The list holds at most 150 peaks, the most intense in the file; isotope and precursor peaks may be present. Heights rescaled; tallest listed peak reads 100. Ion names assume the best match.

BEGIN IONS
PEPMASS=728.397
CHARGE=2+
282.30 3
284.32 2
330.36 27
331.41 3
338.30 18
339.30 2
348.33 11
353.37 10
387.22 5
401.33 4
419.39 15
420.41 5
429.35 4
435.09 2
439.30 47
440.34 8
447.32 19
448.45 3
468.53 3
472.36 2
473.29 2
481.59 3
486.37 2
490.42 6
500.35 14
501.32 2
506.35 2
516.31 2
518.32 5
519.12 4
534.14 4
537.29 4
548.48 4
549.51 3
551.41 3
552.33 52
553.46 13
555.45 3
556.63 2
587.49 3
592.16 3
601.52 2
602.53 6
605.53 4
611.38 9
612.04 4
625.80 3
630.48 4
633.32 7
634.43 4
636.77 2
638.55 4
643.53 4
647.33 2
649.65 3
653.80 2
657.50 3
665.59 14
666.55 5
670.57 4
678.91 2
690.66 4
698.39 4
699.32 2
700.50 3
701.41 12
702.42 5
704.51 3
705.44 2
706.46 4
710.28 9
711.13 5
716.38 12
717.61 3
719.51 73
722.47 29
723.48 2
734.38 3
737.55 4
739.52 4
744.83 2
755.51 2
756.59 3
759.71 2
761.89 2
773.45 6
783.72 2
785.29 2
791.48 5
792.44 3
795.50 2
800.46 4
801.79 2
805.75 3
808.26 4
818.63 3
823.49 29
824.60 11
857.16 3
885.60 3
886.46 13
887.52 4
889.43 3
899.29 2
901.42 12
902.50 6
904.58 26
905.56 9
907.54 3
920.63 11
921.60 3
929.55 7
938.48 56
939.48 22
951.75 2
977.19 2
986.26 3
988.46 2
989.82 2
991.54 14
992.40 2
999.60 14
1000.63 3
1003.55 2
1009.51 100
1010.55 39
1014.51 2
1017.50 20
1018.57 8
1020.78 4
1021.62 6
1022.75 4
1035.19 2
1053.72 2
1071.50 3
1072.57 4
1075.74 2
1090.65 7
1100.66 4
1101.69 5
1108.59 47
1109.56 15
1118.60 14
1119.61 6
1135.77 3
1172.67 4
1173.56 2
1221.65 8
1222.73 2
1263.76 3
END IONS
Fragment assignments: y2 338.30, b3 348.33, b4-H2O 429.35, y3 439.30, y3 iso1 440.34, b4 447.32, b4 iso1 448.45, b5-H2O 500.35, b5-H2O iso1 501.32, b5 518.32, y4 552.33, y4 iso1 553.46, y11²⁺ 611.38, b6 633.32, b6 iso1 634.43, y5 665.59, y5 iso1 666.55, b7-H2O 716.38, prec-H2O²⁺ 719.51, y6 722.47, y6 iso1 723.48, b7 734.38, b8-H2O 773.45, b8 791.48, b8 iso1 792.44, y7 823.49, y7 iso1 824.60, b9-H2O 886.46, b9-H2O iso1 887.52, b9 904.58, b9 iso1 905.56, y8 938.48, y8 iso1 939.48, y9-H2O 991.54, y9-H2O iso1 992.40, b10-H2O 999.60, b10-H2O iso1 1000.63, y9 1009.51, y9 iso1 1010.55, b10 1017.50, b10 iso1 1018.57, b11-H2O 1100.66, y10 1108.59, y10 iso1 1109.56, b11 1118.60, b11 iso1 1119.61, y11 1221.65, y11 iso1 1222.73, b12-H2O 1263.76
Suggested sequence: FSIVADTGILTYR - high, 99%
Calculated mass: 1454.7769 Da
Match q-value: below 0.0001

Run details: Organisms in this study: Bathymodiolus thermophilus and Bathymodiolus azoricus. Recorded for this sample: material: gill tissue. Peptides were produced with trypsin as the protease. The fragment scans are low resolution (about ±0.5 m/z).